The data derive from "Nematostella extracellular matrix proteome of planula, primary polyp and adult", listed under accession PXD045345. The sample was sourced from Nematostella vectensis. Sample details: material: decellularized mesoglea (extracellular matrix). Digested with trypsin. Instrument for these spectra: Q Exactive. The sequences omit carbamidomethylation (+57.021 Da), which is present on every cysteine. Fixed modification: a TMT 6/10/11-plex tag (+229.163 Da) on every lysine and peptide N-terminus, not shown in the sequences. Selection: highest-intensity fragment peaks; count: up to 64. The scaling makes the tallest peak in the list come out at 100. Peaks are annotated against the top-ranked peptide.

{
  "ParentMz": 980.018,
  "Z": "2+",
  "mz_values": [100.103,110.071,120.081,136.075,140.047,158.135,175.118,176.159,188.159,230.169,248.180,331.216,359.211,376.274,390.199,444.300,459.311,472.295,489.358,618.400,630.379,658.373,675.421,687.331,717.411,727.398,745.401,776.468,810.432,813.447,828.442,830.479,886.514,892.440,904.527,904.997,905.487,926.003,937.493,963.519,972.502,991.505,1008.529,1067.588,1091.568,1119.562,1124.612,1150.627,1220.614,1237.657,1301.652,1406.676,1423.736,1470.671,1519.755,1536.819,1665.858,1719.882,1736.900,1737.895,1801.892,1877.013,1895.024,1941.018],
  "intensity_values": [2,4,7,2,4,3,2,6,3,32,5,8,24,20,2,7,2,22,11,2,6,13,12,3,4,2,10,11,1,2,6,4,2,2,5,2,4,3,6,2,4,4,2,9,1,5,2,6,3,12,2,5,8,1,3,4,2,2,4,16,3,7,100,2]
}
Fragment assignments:
- 376.274: y1 +K
- 489.358: y2 +L
- 618.400: y3 +E
- 675.421: y4 +G
- 776.468: y5 +T
- 904.527: y6 +Q
- 1067.588: y7 +Y
- 1301.652: y9 +SM[Oxidation]
- 359.211: b1 +E
- 472.295: b2 +L
- 658.373: b3 +W
- 745.401: b4 +S
- 892.440: b5 +M[Oxidation]
- 1470.671: b10
- 886.514: y6-H2O
- 1150.627: y8-CH4SO
- 1237.657: y9-CH4SO
- 1423.736: y10-CH4SO
- 1536.819: y11-CH4SO
- 727.398: b4-H2O
- 828.442: b5-CH4SO
- 991.505: b6-CH4SO
- 1119.562: b7-CH4SO
- 1220.614: b8-CH4SO
- 1406.676: b10-CH4SO
- 1519.755: b11-CH4SO
- 331.216: a1
- 444.300: a2
- 630.379: a3
- 717.411: a4
- 136.075: imm. Y
- 230.169: cleaved tag
First choice: ELWSM[Oxidation]YQTGELK
Reliability: secure, 99%
Other contenders: none
Formula: C83[13C]8H141N17[15N]2O26S | Backbone bonds with an ion: 11 of 11 | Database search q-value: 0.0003 | Neutral mass: 1958.021 Da